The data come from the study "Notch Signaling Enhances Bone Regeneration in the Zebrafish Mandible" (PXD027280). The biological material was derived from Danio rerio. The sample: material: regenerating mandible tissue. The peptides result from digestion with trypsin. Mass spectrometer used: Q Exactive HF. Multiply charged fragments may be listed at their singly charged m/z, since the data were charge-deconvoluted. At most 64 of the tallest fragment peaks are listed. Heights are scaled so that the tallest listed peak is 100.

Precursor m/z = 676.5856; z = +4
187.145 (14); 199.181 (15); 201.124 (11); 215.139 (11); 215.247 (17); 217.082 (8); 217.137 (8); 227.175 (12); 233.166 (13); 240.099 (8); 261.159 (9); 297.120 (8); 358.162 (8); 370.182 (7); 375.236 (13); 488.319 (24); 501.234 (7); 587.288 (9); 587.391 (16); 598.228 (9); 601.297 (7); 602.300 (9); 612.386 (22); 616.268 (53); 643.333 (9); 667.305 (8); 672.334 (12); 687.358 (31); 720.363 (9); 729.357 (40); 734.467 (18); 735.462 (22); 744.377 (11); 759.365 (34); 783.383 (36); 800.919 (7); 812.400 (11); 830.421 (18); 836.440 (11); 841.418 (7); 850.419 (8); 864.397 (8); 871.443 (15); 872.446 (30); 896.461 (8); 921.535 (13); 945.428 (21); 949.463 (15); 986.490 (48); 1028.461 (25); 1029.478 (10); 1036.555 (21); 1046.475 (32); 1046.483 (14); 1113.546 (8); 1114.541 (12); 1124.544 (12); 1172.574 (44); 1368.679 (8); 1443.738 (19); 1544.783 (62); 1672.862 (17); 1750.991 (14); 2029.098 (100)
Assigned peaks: y6 = 672.334; y7 +S = 759.365; y8 +L = 872.446; y9 +N = 986.490; y10 +W = 1172.574; y11²⁺ +L = 643.333; y13 +GT = 1443.738; y14 +T = 1544.783; b4 = 501.234; b5 +D = 616.268; b6 +L = 729.357; b8 +TD = 945.428; b9 +T = 1046.475; y12-H2O = 1368.679; y16-NH3²⁺ = 871.443; b7-H2O = 812.400; b9-H2O = 1028.461; b15-H2O²⁺ = 850.419; internal-LT-CO = 187.145; internal-LS = 201.124; internal-LT = 215.139; internal-TD = 217.082
Hits:
1. TRDQDLTDTITGTLWNLSSHDSVK	0.99
Elemental formula: C114H183N33O43
Cleavages seen: 13 of 23
Protein match: Catenin delta-1 isoform X1 (ctnnd1, A0A8M9Q686)
Location: 451-474
Neutral mass: 2702.313 Da
Order not fixed by the main ion series: T1-Q4, T7-D8, G12-T13, S19-K24